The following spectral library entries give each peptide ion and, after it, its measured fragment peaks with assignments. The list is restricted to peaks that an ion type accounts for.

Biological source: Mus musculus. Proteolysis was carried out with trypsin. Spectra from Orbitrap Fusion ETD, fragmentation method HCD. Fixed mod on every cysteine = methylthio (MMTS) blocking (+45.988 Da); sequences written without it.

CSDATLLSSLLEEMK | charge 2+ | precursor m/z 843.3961
<peaks>
122.009	0.140 a1+
129.102	0.272 y1-H2O+
130.086	0.127 y1-NH3+
147.113	0.207 y1+
209.042	0.121 a2+
274.104	0.133 internal-SDA
278.154	0.161 y2+
334.053	0.185 b3-H2O+
352.063	0.281 b3+
389.184	0.143 y3-H2O+
506.138	0.262 b5-H2O+
536.240	0.285 y4+
619.223	0.198 b6-H2O+
649.324	0.264 y5+
762.406	0.131 y6+
849.443	0.306 y7+
936.472	1.000 y8+
1049.558	0.831 y9+
1162.640	0.467 y10+
1263.685	0.328 y11+
</peaks>
Reliability: 0.99

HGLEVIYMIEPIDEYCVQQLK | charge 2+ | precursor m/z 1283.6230
<peaks>
129.102	0.139 y1-H2O+
136.075	0.196 Y immonium
147.112	0.110 y1+
195.088	0.454 b2+
228.135	0.118 internal-VQ
260.196	0.126 y2+
290.161	0.228 b3-H2O+
308.171	0.242 b3+
326.169	0.105 internal-PID
399.224	0.114 internal-GLEV
409.223	0.147 a4+
419.205	0.117 b4-H2O+
437.214	0.697 b4+
455.216	0.228 internal-EPID
498.307	0.133 y4-H2O+
499.290	0.214 y4-NH3+
508.290	0.360 a5+
516.313	0.251 y4+
536.284	1.000 b5+
615.391	0.119 y5+
621.374	0.274 a6+
631.356	0.143 b6-H2O+
649.369	0.840 b6+
764.383	0.170 y6+
784.440	0.185 a7+
812.432	0.637 b7+
927.446	0.159 y7+
943.473	0.664 b8+
1171.513	0.159 y9+
1185.600	0.763 b10+
1266.610	0.239 y10-H2O+
1381.654	0.720 y11+
1493.688	0.180 y12-NH3+
1623.798	0.140 y13+
1754.831	0.217 y14+
1917.902	0.228 y15+
</peaks>
Reliability: 0.99

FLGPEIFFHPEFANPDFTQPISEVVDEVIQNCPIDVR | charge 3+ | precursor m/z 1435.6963
<peaks>
120.081	0.133 F immonium
175.119	0.264 y1+
183.149	0.172 internal-PI-CO
211.144	0.078 internal-PI
213.087	0.131 internal-PD
230.113	0.068 internal-TQ
233.165	0.101 a2+
274.188	1.000 y2+
280.166	0.066 internal-PIS-H2O
284.124	0.086 internal-GPE
298.177	0.108 internal-PIS
316.151	0.120 internal-SEV
344.146	0.076 internal-VDE
360.156	0.129 internal-PDF
389.215	0.185 y3+
397.209	0.088 internal-LGPE
427.220	0.270 internal-PISE
461.205	0.085 internal-PDFT
526.286	0.277 internal-PISEV
544.276	0.072 b5+
589.263	0.222 internal-PDFTQ
599.353	0.653 y5+
625.355	0.127 internal-PISEVV
657.359	0.079 b6+
748.349	0.442 y6+
862.393	0.535 y7+
972.448	0.085 y8-H2O+
973.426	0.159 y8-NH3+
990.451	0.798 y8+
1003.475	0.064 b17++
1045.002	0.075 b18-H2O++
1060.561	0.076 a9+
1088.556	0.276 b9+
1103.535	0.809 y9+
1109.526	0.079 b19-NH3++
1202.593	0.344 y10+
1314.644	0.095 b11+
1331.644	0.262 y11+
1446.673	0.446 y12+
1532.755	0.104 b13+
1545.745	0.347 y13+
1644.810	0.130 y14+
1646.802	0.362 b14+
1860.889	0.150 y16+
</peaks>
Reliability: 0.99